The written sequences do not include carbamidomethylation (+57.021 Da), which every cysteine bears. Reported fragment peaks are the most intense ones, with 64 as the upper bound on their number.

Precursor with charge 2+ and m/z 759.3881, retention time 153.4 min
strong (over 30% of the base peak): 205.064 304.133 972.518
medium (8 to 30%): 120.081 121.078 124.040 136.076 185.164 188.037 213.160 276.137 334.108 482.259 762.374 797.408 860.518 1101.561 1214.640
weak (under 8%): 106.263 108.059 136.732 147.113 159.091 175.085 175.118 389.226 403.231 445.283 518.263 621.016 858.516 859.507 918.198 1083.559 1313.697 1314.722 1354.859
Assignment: GM(+15.99)VLEPLPFDVER, probability 0.99
Mods: oxidation on M2 | Chemical formula: C68H108N16O21S | Monoisotopic mass: 1516.7596 Da | Bond coverage: 8 of 12 | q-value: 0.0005 | Measured neutral mass: 1516.762 Da
Peak labels: y1 (175.118), y3 (403.231), y4 (518.263), y6 (762.374), y8 (972.518), y9 (1101.561), y10 (1214.640), y11 (1313.697), b2 (205.064), b3 (304.133), y9-H2O (1083.559), b5-CH4SO (482.259), a3 (276.137), int. VL-CO (185.164), int. VL (213.160), imm(F) (120.081)

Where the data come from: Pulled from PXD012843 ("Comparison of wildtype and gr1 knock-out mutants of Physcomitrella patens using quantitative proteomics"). Sample from Physcomitrium patens. The protein sample was treated with trypsin for digestion. Instrument: Q Exactive; fragmentation: HCD.